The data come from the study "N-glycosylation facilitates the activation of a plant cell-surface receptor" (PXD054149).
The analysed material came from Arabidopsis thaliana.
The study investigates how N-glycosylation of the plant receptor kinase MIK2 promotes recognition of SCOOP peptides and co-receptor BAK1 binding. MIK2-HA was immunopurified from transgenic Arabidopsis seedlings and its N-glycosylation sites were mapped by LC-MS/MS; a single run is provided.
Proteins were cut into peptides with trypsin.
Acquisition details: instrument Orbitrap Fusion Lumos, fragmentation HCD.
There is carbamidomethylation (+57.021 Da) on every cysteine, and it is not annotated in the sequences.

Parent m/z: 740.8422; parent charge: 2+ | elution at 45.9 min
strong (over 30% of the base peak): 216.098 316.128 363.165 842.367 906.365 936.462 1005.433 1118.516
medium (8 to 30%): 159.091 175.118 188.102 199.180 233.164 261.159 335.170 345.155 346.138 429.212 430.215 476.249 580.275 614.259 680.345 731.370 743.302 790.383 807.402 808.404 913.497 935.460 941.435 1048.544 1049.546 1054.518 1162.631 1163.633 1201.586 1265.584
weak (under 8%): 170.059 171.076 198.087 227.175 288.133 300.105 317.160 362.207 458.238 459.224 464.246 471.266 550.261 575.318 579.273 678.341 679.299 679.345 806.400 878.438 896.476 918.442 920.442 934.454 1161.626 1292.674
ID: NTFLVYEYM(+15.99)ER
Est. probability: 99%
PTMs: oxidation on M9
Formula: C67H97N15O21S
Precursor mass error: -0.4 ppm
Explained intensity: 58%
Bonds covered: 7 of 10
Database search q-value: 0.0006
Residues the ladder does not order: N1-T2, Y8-E10
Peak assignments: 175.118 = y_1, 188.102 = a_2, 198.087 = b_2-H2O, 216.098 = b_2, 233.164 = int FL-CO, 261.159 = int FL, 335.170 = a_3, 345.155 = b_3-H2O, 346.138 = b_3-NH3, 362.207 = int TFL, 363.165 = b_3, 458.238 = b_4-H2O, 459.224 = b_4-NH3, 476.249 = b_4, 550.261 = y_4-CH4SO, 575.318 = b_5, 614.259 = y_4, 679.299 = y_5-CH4SO, 743.302 = y_5, 842.367 = y_6-CH4SO, 906.365 = y_6, 941.435 = y_7-CH4SO, 1005.433 = y_7, 1054.518 = y_8-CH4SO, 1118.516 = y_8, 1201.586 = y_9-CH4SO, 1265.584 = y_9